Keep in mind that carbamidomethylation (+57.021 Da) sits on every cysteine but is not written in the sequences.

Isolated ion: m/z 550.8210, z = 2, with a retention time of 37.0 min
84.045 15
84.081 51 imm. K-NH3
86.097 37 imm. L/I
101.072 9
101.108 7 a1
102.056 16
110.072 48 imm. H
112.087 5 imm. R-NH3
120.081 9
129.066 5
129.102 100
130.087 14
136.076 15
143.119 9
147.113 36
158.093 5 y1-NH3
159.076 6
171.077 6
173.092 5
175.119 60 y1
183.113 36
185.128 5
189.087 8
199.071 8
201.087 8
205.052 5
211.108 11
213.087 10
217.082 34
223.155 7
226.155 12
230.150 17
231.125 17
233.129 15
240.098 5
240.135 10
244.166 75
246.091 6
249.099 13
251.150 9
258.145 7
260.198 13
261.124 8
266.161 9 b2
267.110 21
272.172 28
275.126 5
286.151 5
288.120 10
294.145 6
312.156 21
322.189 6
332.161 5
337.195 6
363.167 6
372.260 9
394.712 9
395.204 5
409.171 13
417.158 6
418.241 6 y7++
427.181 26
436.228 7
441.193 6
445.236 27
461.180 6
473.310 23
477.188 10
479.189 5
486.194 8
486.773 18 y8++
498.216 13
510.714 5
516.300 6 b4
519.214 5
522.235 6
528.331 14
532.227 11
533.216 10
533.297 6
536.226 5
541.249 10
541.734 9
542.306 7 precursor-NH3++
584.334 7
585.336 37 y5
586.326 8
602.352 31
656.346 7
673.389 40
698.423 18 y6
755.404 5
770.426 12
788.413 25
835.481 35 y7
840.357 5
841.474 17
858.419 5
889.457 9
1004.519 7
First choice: KHHIPVVDR
Conf.: 0.95
Molecular formula: C49H81N17O12 | Precursor mass error: +2.2 ppm | Intensity explained: 23% | Bonds covered: 5 of 8 | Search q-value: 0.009 | Protein match: Ribosome biogenesis protein BMS1 homolog (BMS1, Q14692) | Position in protein: 67-75 | Species: Homo sapiens | Residues the ladder does not order: P5-D8

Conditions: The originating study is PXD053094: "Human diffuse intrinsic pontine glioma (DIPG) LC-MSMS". Species of origin: Homo sapiens. Sample details: material: anti-Flag immunoprecipitate from whole-cell lysate; extract: Flag affinity pull-down, SDS-PAGE gel bands. The proteins had been digested by trypsin. The measurements used Q Exactive HF as the mass spectrometer and HCD for fragmentation.